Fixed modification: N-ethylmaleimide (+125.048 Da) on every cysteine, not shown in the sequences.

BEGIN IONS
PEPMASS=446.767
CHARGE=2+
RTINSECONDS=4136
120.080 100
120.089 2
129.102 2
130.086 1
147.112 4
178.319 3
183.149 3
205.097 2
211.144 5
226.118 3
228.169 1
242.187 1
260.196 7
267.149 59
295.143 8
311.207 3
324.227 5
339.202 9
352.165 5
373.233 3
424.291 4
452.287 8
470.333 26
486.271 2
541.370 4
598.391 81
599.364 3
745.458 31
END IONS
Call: FFGAPLLK
Conf.: 0.99
Close rivals: -
Formula: C46H69N9O9
Theoretical neutral mass: 891.5218 Da
Matched intensity: 93%
Cleavages seen: 6 of 7
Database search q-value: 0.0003
Cleavage: one end was not made by the enzyme
Peaks accounted for: 120.080 = immonium F | 129.102 = y1-H2O | 130.086 = y1-NH3 | 147.112 = y1 | 183.149 = internal-PL-CO | 205.097 = internal-FG | 211.144 = internal-PL | 226.118 = internal-GAP | 242.187 = y2-H2O | 260.196 = y2 | 267.149 = a2 | 295.143 = b2 | 324.227 = internal-PLL | 339.202 = internal-GAPL | 352.165 = b3 | 373.233 = y7²⁺ | 470.333 = y4 | 541.370 = y5 | 598.391 = y6 | 745.458 = y7

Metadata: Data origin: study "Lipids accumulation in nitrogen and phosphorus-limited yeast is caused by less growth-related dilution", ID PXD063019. The study covers Yarrowia lipolytica and Rhodotorula toruloides. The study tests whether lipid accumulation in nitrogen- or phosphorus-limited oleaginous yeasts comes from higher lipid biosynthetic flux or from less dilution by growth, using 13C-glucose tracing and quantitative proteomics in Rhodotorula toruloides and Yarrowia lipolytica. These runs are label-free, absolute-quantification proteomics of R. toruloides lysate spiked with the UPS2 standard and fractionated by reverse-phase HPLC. Recorded for this sample: strain: IFO0880; material: cells; method: label-free data-dependent acquisition, Orbitrap Fusion Lumos. Proteins were subjected to digestion with trypsin. The spectra were recorded with HCD fragmentation.